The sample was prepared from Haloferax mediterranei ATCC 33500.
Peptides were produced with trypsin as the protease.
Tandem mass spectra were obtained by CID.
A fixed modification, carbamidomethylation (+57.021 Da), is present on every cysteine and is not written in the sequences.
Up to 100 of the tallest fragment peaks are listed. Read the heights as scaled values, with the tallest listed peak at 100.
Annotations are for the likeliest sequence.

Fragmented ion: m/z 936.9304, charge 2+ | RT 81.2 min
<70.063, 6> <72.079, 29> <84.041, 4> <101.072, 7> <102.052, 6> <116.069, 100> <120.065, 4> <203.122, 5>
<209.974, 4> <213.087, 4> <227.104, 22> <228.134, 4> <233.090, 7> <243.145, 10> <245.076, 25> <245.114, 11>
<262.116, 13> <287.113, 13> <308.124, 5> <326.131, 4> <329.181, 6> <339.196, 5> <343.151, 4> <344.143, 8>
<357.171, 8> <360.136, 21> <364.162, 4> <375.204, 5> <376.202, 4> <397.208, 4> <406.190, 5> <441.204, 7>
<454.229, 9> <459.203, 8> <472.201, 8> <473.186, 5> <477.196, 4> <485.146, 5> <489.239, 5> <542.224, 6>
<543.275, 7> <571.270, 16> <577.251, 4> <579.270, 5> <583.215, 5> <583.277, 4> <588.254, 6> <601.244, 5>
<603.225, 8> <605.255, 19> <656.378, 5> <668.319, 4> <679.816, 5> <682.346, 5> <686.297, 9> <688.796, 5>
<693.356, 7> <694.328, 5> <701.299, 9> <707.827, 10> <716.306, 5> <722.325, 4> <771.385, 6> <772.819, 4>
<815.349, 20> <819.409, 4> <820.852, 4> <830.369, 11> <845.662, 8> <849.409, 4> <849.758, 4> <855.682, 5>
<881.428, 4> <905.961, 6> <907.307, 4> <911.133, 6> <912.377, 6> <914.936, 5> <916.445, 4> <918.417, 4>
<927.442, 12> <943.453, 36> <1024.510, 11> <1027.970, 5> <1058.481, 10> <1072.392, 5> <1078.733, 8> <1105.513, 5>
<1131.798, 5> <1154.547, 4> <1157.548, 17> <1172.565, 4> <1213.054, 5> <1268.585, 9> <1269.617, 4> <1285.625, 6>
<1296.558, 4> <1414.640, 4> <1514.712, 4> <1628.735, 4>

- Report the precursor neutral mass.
  Using (m/z − 1.00728) × 2, the mass is 1871.846 Da.

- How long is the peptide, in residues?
  It contains 16 residues.

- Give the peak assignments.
  116.07 is y1 +P | 245.11 is y2 +E | 360.14 is y3 +D | 459.20 is y4 +V | 588.25 is y5 +E | 716.31 is y6 +Q | 1268.59 is y11 | 262.12 is b2 +FN | 375.20 is b3 +L | 605.26 is b5 +DD | 830.37 is b7 +PQ | 943.45 is b8 +I | 1058.48 is b9 +D | 1157.55 is b10 +V | 1285.63 is b11 +Q | 1414.64 is b12 +E | 1628.74 is b14 +VD | 227.10 is y2-H2O | 441.20 is y4-H2O | 912.38 is y8-H2O | 213.09 is internal-DP | 228.13 is internal-NL | 245.08 is internal-DE | 344.14 is internal-LDD | 454.23 is internal-DPQI | 472.20 is internal-DVQE | 473.19 is internal-EVDE | 70.06 is imm(P) | 72.08 is imm(V) | 101.07 is imm(Q)

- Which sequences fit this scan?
  FNLDDPQIDVQEVDEP
Confidence: firm
Other possibilities: -

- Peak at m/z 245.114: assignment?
  The peak at m/z 245.114 is the ion y2, which here means the last 2 residues (EP), charge 1+.

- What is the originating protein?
  Small ribosomal subunit protein uS3 (rps3P, I3R7Q3), residues 73 to 88.

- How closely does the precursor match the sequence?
  The expected m/z is 936.9285, making the error +2.0 ppm.